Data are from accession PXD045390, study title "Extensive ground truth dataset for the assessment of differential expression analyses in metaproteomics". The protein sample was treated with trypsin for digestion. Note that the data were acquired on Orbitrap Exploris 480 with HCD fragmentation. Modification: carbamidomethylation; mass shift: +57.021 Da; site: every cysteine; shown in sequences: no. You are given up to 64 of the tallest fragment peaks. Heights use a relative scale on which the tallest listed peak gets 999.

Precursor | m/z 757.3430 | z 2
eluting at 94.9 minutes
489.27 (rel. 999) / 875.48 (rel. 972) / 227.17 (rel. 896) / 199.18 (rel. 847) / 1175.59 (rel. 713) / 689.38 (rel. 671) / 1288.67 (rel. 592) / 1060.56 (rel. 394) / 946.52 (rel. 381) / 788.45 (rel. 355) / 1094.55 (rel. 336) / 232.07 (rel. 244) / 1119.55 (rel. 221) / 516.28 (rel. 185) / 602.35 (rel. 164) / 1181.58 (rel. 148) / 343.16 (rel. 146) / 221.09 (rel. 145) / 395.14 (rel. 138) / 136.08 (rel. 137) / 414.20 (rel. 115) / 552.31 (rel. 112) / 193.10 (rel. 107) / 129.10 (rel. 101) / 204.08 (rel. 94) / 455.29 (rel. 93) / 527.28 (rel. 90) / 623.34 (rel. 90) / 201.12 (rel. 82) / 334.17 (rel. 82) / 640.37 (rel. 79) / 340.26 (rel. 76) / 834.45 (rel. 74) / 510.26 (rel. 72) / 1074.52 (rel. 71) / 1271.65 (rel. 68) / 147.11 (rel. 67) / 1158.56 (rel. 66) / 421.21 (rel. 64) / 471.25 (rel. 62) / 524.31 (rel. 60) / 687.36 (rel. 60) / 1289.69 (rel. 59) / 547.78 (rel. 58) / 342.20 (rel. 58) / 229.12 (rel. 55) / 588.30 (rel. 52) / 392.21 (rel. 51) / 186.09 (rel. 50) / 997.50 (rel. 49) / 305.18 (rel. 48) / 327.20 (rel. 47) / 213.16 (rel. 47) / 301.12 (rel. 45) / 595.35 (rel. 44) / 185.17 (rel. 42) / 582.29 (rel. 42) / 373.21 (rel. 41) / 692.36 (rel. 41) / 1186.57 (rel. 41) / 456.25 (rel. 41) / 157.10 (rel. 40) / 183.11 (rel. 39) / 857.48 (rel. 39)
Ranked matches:
  CAYPMDFIPNASK (fairly high, 90%)
Modified residues: only the fixed ones; Chemical formula: C67H100N16O20S2; Calculated mass: 1512.6741 Da; Mass error: -1.8 ppm; Explained intensity: 11%; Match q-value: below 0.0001; Protein match: Phosphoenolpyruvate carboxykinase (ATP) (pckA, Q1MNG2); Location: 323-335
Fragment annotation:
y1 147.11
y3 305.18
y5 516.28
y10 1119.55
b2 232.07
b3 395.14
y1-H2O 129.10
a2 204.08
imm. Y 136.08
Probable co-eluting peptide: LLLDNASVSLPSGTK [z=2] - b2 227.17, b3 340.26, y4 392.21, b4 455.29, y5 489.27, y6 602.35, b6 640.37, y7 689.38, y8 788.45, y9 875.48, y10 946.52, y11 1060.56, y12 1175.59, y13 1288.67